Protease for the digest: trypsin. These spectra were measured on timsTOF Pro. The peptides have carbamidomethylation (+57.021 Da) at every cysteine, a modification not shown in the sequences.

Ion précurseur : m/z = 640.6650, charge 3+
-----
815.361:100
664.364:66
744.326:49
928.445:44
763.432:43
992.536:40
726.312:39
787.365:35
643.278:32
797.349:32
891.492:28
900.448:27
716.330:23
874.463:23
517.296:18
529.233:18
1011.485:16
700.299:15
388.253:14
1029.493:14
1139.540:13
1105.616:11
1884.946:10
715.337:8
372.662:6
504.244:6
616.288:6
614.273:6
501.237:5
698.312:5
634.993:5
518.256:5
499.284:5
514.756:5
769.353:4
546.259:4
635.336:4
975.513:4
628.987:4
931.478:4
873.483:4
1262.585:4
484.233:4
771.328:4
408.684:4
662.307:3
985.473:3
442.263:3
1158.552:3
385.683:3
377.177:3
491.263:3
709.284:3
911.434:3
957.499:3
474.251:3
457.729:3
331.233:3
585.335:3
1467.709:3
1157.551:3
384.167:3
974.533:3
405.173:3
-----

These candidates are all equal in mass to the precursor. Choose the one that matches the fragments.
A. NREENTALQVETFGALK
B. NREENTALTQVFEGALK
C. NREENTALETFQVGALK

The peptide is NREENTALTQVFEGALK (B). Tally of matched b and y ions: 10 for A, 16 for B and 11 for C.

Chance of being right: 99%
Interpreted peaks:
- y3, 331.233
- y4, 388.253
- y5, 517.296
- y6, 664.364
- y7, 763.432
- y8, 891.492
- y9, 992.536
- y10, 1105.616
- b4, 529.233
- b5, 643.278
- b6, 744.326
- b6(2+), 372.662
- b7, 815.361
- b8, 928.445
- b9, 1029.493
- b10, 1157.551
- y5-H2O, 499.284
- y8-H2O, 873.483
- y8-NH3, 874.463
- y9-H2O, 974.533
- y9-NH3, 975.513
- b6-H2O, 726.312
- b7-H2O, 797.349
- b9-H2O, 1011.485
- b10-H2O, 1139.540
- a4, 501.237
- a6, 716.330
- a7, 787.365
- a8, 900.448
- prec-NH3(3+), 634.993
- FEGA internal, 405.173
- LTQV internal, 442.263
- QVFE internal, 504.244
- b10 iso1, 1158.552